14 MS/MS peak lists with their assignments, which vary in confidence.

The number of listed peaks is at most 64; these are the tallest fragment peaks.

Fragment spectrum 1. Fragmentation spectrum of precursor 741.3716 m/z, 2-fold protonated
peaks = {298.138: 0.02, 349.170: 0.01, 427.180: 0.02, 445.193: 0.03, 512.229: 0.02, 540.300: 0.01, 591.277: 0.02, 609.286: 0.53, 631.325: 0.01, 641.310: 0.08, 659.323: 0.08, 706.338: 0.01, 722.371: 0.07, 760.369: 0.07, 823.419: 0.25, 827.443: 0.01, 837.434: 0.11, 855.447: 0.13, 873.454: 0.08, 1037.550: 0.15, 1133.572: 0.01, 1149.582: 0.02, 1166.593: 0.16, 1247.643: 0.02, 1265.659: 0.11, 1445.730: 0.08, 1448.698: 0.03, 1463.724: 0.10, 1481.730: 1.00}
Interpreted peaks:
1481.730,p
609.286,y5
823.419,y7
1166.593,y9
1037.550,y8
855.447,b7-18
1265.659,y10
641.310,b5-18
873.454,b7
659.323,b5
760.369,b6
722.371,y6
445.193,b4
1247.643,y10-18
512.229,y4
298.138,b3-18
591.277,y5-18
427.180,b4-18
349.170,y3
631.325,a5
1133.572,b9
Proposed peptides:
- ESVEK(hib)TIPYSDK, probability 90%
Modifications: hydroxyisobutyrylation on K5; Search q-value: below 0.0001; Taxon: Mus musculus

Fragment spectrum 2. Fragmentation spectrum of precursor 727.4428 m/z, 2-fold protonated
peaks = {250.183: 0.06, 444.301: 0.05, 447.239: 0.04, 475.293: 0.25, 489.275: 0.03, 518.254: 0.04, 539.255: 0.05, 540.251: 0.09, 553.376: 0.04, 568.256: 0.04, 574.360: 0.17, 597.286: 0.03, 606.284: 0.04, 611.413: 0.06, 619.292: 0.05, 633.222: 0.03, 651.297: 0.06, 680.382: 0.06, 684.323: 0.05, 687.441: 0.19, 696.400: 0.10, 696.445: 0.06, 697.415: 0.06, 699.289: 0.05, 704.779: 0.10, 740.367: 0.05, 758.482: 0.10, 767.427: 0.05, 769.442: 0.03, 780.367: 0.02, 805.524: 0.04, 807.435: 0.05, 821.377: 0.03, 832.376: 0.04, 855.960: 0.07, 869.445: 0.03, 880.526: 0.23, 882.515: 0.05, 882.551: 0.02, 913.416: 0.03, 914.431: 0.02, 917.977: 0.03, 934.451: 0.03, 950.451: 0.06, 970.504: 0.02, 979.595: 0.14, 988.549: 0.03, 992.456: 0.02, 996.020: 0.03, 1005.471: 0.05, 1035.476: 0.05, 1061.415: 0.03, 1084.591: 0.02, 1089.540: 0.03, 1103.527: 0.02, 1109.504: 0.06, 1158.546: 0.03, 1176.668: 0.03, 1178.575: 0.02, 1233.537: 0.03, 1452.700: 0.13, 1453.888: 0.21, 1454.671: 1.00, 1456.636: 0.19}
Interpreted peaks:
475.293,b3
880.526,y9
1453.888,p
687.441,b5
574.360,b4
979.595,y10
758.482,b6
696.400,y7
Proposed peptides:
- LFK(hib)VIAPPLNAGK, probability 40%
- something unlisted, probability 60%

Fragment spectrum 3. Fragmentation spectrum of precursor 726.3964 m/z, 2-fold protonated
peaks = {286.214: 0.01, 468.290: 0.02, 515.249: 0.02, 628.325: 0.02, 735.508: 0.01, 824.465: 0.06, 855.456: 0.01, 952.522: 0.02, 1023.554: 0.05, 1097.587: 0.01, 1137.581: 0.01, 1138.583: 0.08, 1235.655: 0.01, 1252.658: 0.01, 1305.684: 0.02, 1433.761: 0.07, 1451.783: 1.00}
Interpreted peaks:
1451.783,p
1138.583,y10
824.465,y7
1023.554,y9
952.522,y8
468.290,y4
628.325,b5
1305.684,b11
286.214,a2
1097.587,b9
855.456,b7
Proposed peptides:
- K(lac)LDAQVQELHAK, probability 85%
- something unlisted, probability 15%
Modifications: lactylation on K1; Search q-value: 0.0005; Taxon: Mus musculus

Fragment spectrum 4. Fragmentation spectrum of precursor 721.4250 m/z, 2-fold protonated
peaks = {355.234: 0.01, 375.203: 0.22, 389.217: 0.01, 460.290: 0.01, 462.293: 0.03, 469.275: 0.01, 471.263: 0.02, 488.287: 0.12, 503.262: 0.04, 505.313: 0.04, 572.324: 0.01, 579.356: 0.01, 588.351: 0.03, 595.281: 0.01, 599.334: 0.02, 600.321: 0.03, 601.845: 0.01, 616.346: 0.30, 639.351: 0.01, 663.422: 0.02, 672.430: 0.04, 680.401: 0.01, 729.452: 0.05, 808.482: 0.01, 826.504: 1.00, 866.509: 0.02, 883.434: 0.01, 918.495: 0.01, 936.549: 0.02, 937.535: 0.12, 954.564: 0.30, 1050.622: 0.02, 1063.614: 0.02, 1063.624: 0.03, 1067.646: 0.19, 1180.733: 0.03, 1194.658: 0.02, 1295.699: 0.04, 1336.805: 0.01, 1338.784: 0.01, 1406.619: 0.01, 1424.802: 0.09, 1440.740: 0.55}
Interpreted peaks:
826.504,y7
954.564,y8
616.346,b5
375.203,b3
1067.646,y9
488.287,b4
937.535,y8-17
729.452,y6
672.430,y5
588.351,a5
462.293,y3
1180.733,y10
471.263,b4-17
1050.622,y9-17
936.549,y8-18
460.290,a4
355.234,int. IIQ
469.275,y8-17^2
680.401,int. PGPIK(hib)T
Proposed peptides:
- FNIIQPGPIK(hib)TK, probability 85%
- something unlisted, probability 15%
Modifications: hydroxyisobutyrylation on K10; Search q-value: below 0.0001; Taxon: Mus musculus

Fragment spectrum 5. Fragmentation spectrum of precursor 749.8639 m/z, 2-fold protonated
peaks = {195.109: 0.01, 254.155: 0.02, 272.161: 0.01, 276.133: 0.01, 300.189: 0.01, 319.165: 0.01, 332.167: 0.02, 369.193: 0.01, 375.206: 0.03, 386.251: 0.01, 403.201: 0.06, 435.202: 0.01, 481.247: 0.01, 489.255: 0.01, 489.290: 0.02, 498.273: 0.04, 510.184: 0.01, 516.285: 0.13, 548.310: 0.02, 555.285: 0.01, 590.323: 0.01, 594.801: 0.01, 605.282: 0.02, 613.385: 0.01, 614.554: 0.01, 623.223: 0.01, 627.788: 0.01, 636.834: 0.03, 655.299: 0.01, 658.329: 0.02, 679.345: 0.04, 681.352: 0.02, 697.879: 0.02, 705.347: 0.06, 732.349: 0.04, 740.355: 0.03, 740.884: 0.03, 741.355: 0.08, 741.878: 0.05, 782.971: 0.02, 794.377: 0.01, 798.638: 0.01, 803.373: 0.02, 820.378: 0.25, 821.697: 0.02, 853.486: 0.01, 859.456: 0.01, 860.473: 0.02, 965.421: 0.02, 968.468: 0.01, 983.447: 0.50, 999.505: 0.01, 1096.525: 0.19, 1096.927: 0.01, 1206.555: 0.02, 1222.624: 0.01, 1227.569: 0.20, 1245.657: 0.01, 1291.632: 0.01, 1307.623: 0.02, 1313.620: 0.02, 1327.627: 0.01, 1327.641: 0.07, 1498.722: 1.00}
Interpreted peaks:
1498.722,p
983.447,y7
820.378,y6
1227.569,y9
1096.525,y8
516.285,b5
741.355,p-17^2
705.347,y5
403.201,b4
679.345,b6
498.273,b5-18
375.206,a4
965.421,y7-18
605.282,y9-18^2
332.167,int. TVM
272.161,b3
794.377,b7
655.299,y10-17^2
590.323,y4
Proposed peptides:
- ATVMLYDDSNK(hib)R, probability 90%
Modifications: hydroxyisobutyrylation on K11; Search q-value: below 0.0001; Taxon: Mus musculus

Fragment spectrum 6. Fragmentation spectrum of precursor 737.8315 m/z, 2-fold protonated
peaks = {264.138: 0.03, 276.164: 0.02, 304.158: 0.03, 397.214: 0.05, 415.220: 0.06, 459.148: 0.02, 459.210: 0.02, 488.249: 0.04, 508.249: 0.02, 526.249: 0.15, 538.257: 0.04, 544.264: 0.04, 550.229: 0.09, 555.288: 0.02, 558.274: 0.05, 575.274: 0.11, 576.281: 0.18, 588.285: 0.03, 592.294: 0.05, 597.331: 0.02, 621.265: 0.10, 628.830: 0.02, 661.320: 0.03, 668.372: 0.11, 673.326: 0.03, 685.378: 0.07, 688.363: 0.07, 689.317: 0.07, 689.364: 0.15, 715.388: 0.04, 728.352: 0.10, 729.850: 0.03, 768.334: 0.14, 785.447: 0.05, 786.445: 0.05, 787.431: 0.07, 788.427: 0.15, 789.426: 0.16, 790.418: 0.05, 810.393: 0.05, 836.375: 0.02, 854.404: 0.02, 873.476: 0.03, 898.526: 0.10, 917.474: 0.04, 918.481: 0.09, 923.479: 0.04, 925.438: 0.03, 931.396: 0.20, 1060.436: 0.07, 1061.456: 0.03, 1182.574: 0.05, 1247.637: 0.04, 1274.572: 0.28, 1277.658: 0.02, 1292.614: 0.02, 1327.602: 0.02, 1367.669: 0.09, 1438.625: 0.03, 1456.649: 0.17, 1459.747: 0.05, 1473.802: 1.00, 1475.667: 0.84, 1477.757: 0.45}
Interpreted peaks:
1274.572,y9
931.396,y7
526.249,b4-18
768.334,y6
621.265,y5
550.229,y4
689.317,b5-18
1060.436,y8
415.220,b3
397.214,b3-18
544.264,b4
304.158,y2
925.438,b7
836.375,b6-18
1327.602,y10-18
854.404,b6
Proposed peptides:
- EAK(hib)EYFADMER, probability 90%
Modifications: hydroxyisobutyrylation on K3; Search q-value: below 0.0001; Taxon: Mus musculus

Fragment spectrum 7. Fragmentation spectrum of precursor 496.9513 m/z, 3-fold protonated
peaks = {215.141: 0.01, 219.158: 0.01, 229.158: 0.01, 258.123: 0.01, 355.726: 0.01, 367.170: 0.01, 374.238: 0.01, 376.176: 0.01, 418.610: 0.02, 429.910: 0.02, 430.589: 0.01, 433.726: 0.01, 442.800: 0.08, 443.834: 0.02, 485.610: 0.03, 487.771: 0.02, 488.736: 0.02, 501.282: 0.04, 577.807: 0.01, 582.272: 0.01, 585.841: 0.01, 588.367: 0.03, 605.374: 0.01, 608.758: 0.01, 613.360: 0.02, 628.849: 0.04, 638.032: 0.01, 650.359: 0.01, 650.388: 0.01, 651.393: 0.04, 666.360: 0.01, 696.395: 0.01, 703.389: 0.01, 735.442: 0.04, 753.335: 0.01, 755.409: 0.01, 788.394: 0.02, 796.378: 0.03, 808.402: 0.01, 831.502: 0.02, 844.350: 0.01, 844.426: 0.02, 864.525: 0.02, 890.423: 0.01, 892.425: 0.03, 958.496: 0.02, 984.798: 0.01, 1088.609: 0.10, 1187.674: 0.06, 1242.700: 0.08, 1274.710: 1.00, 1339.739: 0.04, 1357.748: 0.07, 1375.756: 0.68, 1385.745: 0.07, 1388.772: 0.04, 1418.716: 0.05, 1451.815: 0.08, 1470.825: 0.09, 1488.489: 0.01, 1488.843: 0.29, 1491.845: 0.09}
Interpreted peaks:
1274.710,y11
1375.756,y12
1488.843,p
1088.609,y9
1357.748,y12-18
1187.674,y10
628.849,y11-18^2
864.525,y7
650.388,y6
215.141,b2
374.238,y4
577.807,b10-18^2
Proposed peptides:
- LTSVSHK(hib)YLGIGK, probability 90%
Modifications: hydroxyisobutyrylation on K7; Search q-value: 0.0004; Taxon: Mus musculus

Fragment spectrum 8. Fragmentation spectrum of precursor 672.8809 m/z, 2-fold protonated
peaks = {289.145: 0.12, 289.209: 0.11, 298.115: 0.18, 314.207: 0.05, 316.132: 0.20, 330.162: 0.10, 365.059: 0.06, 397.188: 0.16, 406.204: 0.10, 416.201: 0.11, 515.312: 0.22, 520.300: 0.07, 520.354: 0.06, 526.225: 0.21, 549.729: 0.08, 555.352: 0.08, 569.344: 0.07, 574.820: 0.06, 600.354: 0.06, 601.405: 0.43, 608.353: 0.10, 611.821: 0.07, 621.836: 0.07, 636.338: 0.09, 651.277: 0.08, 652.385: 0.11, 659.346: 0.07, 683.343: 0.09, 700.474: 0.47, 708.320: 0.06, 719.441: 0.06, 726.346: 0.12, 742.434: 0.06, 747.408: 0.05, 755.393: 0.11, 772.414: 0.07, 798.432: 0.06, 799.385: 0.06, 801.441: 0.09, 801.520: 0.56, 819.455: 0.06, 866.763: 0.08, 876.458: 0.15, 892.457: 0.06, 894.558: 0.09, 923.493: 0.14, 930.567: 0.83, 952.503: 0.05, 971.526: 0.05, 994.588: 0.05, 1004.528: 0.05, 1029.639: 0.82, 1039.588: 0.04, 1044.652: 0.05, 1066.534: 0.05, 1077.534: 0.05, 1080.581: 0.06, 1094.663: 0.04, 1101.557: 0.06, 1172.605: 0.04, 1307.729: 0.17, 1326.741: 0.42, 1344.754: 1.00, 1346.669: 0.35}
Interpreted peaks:
1344.754,p
930.567,y7
1029.639,y8
801.520,y6
700.474,y5
601.405,y4
515.312,y8^2
526.225,b4-18
316.132,b2
298.115,b2-18
397.188,b3-18
726.346,b6-18
608.353,y9^2
314.207,int. VK(hib)
Proposed peptides:
- EWVETVK(hib)VLR, probability 80%
- something unlisted, probability 20%

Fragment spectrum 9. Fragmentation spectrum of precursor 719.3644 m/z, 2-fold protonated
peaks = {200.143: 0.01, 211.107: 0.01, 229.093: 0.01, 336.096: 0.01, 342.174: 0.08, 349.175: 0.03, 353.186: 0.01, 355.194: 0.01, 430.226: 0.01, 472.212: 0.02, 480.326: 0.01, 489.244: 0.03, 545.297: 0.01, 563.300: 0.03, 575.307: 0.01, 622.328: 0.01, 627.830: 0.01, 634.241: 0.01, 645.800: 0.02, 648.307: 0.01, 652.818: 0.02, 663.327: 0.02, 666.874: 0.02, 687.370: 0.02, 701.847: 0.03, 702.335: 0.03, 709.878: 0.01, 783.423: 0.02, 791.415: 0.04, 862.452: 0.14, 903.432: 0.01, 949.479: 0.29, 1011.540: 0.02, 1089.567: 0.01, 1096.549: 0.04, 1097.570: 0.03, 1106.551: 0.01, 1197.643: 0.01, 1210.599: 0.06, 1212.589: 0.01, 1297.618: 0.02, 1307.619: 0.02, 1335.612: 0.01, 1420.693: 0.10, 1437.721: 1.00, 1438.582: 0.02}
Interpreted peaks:
1437.721,p
949.479,y8
862.452,y7
342.174,b3
1210.599,y10
791.415,y6
1096.549,y9
489.244,b4
349.175,y3
563.300,y4
472.212,b4-17
1307.619,y11-17
1089.567,b9
545.297,y4-18
200.143,a2
211.107,b2-17
Proposed peptides:
- INNFSADIK(hib)DSK, probability 90%
Modifications: hydroxyisobutyrylation on K9; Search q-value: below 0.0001; Taxon: Mus musculus

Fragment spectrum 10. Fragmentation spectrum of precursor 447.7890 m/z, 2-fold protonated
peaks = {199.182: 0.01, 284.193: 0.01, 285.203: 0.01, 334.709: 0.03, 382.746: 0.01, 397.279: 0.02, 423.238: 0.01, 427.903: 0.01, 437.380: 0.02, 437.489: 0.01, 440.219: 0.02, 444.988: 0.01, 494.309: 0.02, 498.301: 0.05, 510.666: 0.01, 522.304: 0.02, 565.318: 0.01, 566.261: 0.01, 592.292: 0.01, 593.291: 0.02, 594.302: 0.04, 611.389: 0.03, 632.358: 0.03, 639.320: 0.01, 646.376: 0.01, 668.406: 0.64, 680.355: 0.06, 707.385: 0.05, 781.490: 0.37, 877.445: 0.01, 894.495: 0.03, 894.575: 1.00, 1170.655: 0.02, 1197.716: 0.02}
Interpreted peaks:
894.575,p
668.406,y5
781.490,y6
498.301,y3
611.389,y4
334.709,y5^2
397.279,b4
522.304,int. GIHK(hib)
199.182,a2
284.193,b3
Proposed peptides:
- ILGIHK(hib)K, probability 70%
- ILGIHKK(hib), probability 15%
Taxon: Mus musculus

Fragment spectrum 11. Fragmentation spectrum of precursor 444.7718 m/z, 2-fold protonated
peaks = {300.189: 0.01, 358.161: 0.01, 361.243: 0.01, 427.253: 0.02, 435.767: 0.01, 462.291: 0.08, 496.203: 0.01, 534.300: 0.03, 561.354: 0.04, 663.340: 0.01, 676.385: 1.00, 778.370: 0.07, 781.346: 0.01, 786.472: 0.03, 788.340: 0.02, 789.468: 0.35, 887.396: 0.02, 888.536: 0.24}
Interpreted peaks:
676.385,y5
789.468,y6
888.536,p
462.291,y3
561.354,y4
427.253,b4
435.767,p-18^2
361.243,y2
300.189,a3
Proposed peptides:
- VLDVTK(hib)K, probability 75%
- VLDVTKK(hib), probability 15%
Taxon: Mus musculus

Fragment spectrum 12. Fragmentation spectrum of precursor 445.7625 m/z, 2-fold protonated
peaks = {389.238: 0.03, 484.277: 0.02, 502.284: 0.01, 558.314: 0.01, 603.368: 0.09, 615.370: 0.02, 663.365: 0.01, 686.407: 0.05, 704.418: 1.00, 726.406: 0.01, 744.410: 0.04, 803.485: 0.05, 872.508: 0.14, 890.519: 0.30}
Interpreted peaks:
704.418,y5
890.519,p
603.368,y4
686.407,y5-18
803.485,y6
744.410,b6
389.238,y3
484.277,b4-18
615.370,b5
726.406,b6-18
502.284,b4
558.314,int. TK(hib)LE
Proposed peptides:
- SVTK(hib)LEK, probability 90%
Modifications: hydroxyisobutyrylation on K4; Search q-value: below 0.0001; Taxon: Mus musculus

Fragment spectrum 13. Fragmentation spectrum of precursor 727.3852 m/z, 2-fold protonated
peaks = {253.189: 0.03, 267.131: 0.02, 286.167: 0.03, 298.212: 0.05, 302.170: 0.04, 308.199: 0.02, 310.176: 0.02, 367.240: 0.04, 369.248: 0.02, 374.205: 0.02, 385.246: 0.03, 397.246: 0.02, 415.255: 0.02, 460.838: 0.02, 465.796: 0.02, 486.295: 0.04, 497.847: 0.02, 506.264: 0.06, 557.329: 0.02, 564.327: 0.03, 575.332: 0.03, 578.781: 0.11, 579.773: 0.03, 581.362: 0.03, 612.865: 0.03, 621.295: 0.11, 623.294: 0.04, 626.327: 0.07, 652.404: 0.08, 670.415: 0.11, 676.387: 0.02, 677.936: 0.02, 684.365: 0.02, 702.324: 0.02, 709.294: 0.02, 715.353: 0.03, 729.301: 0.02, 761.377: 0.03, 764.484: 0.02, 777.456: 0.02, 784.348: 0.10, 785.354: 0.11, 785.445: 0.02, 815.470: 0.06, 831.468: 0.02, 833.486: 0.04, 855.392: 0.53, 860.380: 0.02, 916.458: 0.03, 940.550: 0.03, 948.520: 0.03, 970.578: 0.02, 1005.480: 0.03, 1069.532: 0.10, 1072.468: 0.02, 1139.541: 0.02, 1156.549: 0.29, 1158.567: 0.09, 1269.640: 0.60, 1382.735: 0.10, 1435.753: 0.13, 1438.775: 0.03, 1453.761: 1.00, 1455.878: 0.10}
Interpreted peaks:
1453.761,p
1269.640,y10
855.392,y7
1156.549,y9
670.415,b6
578.781,y9^2
621.295,y5
1382.735,y11
784.348,y6
1069.532,y8
652.404,b6-18
626.327,y10-18^2
506.264,y4
815.470,b7-18
298.212,b3
302.170,int. SK(hib)
367.240,b4-18
833.486,b7
486.295,int. LSK(hib)A
581.362,b5-18
385.246,b4
948.520,b8
1139.541,y9-17
415.255,int. LSK(hib)
397.246,int. LSK(hib)-18
Proposed peptides:
- ALLSK(hib)AYDMLDK, probability 90%
Modifications: hydroxyisobutyrylation on K5; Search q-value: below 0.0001; Taxon: Mus musculus

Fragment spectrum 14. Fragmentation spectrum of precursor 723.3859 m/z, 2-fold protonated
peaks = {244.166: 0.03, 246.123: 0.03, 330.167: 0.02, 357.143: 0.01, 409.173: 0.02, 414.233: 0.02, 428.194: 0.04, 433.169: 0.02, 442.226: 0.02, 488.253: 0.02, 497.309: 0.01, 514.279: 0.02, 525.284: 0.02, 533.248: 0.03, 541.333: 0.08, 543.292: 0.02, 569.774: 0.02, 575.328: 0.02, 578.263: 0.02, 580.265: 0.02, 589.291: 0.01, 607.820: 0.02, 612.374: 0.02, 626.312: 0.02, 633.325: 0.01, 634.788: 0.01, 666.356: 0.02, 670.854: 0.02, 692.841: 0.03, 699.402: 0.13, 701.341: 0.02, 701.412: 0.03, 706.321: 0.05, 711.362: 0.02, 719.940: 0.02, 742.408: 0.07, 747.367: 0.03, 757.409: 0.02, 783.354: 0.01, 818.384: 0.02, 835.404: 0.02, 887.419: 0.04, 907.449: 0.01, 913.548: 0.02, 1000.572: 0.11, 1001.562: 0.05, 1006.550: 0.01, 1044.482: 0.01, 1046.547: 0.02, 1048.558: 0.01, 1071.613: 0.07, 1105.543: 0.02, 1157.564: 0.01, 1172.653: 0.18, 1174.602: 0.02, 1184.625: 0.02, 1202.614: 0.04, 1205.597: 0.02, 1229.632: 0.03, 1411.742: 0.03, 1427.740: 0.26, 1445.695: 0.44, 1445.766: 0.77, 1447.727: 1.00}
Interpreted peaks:
1445.766,p
1172.653,y11
699.402,y7
1000.572,y9
541.333,y5
1071.613,y10
428.194,b4-18
1202.614,b11
887.419,b8-18
533.248,b5
244.166,y2
246.123,a2
747.367,b6
612.374,y6
913.548,y8
Proposed peptides:
- C(cam)LTASK(hib)SAPSIPK, probability 90%
Modifications: carbamidomethylation on C1 and hydroxyisobutyrylation on K6; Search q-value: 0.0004; Taxon: Mus musculus; Cleavage: one end was not made by the enzyme

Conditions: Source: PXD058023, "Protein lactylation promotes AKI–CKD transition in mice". Organism of origin: Mus musculus. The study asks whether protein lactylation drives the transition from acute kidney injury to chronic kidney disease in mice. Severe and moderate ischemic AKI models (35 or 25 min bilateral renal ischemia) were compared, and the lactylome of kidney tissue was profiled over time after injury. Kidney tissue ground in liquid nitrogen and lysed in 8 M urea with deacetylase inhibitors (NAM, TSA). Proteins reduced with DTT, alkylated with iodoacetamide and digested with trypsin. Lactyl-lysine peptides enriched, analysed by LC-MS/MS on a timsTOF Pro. The peptides come from proteins digested with trypsin. Instrument of acquisition: timsTOF Pro. Fragment m/z values are singly charged equivalents where a charge could be assigned, and as recorded otherwise.